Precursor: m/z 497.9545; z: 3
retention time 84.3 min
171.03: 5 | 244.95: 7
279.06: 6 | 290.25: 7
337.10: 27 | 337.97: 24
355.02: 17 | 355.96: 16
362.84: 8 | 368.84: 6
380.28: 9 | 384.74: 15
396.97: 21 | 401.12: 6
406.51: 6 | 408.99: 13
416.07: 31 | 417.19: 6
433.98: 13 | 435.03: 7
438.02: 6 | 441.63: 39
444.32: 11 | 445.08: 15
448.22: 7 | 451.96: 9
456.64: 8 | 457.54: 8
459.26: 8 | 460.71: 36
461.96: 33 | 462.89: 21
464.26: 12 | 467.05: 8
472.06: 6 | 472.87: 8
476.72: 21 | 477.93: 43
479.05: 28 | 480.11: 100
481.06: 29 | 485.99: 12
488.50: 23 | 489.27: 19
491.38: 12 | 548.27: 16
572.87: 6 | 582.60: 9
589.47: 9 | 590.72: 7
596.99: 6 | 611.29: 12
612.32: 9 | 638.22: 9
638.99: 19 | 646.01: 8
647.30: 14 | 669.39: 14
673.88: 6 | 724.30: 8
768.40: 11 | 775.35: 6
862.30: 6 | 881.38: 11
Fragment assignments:
171.03,a2
362.84,y6++
380.28,y3-NH3
384.74,b7++
441.63,b8++
476.72,y8++
548.27,b10++
572.87,y10-H2O++
611.29,y5
647.30,y11++
669.39,b6
724.30,y6
768.40,b7
881.38,b8
Suggested sequence: VVMPLEVILTSYK - high
Calculated monoisotopic mass: 1490.8418 Da
Precursor error: -0.1 ppm
Share of listed intensity explained: 20%
Neutral mass: 1490.842 Da
Order not fixed by the main ion series: M3-L5, L9-T10, S11-K13

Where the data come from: The protease here was trypsin. Spectra were acquired by CID fragmentation. Low-resolution MS/MS; allow 0.5 m/z on fragment masses.